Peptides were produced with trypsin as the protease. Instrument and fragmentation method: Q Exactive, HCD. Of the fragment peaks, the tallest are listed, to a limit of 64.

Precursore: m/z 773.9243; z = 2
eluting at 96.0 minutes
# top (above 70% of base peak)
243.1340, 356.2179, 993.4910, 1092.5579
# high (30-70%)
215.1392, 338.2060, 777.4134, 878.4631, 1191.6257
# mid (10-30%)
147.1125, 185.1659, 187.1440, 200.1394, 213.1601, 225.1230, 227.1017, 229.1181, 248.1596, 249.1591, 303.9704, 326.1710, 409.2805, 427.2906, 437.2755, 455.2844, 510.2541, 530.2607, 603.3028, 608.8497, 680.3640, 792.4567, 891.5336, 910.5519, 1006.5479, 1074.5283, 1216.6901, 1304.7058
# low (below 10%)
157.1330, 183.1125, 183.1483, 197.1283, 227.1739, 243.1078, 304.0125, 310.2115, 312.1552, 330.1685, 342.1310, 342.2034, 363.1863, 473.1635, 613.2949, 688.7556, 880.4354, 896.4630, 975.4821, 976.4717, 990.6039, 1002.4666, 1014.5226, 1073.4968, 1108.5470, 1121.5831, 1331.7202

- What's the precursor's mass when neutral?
  The value is 1545.834 Da, the product of (m/z − 1.00728) and 2.

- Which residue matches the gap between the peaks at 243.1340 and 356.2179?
  The gap comes to 113.0839. The residue that fits is leucine or isoleucine (L/I), residue mass 113.0841.

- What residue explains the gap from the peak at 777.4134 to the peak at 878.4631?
  Delta = 101.0497; match: threonine (T) (residue mass 101.0477).

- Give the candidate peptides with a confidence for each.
  ELLVVDTPGLFDTK
Chance of being right: 99%

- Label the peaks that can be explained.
  147.11  y1
248.16  y2
363.19  y3
510.25  y4
680.36  y6
777.41  y7
878.46  y8
993.49  y9
1092.56  y10
1191.63  y11
1304.71  y12
243.13  b2
356.22  b3
455.28  b4
975.48  y9-H2O
976.47  y9-NH3
225.12  b2-H2O
338.21  b3-H2O
437.28  b4-H2O
215.14  a2
427.29  a4
185.17  internal LV-CO
213.16  internal LV
227.17  internal LL
530.26  internal PGLFD

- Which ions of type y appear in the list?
  y1, y2, y3, y4, y6, y7, y8, y9, y10, y11 and y12.